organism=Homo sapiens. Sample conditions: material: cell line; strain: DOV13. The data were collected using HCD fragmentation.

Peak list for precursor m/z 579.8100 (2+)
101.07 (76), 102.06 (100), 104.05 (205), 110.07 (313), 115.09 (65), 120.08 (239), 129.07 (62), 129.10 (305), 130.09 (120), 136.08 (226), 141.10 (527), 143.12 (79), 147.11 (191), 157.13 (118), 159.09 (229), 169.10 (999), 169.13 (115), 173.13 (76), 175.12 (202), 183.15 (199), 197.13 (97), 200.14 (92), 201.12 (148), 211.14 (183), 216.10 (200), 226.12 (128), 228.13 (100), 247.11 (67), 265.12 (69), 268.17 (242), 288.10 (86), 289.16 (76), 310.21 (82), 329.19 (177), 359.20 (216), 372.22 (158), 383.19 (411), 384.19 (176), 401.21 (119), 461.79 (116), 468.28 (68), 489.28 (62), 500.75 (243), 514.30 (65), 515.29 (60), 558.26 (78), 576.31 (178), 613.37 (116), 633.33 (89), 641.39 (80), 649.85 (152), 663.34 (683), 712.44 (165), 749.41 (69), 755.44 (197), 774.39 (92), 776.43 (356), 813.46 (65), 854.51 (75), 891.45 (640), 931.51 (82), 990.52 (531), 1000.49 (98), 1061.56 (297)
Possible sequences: {"PAVDISSSLGGR": 0.99}
Modifications: none | Chemical formula: C48H83N15O18 | Share of listed intensity explained: 46% | Cleavages seen: 9 of 11 | Protein's organism: Homo sapiens | Observed mass: 1157.605 Da | Residues whose order the peaks leave open: S8-L9
Ions assigned:
169.10 b2
663.34 y7
891.45 y9
990.52 y10
141.10 a2
383.19 b4
776.43 y8
1061.56 y11
268.17 b3
175.12 y1
576.31 y6
201.12 internal IS
228.13 internal LGG
173.13 internal IS-CO
289.16 y3
489.28 y5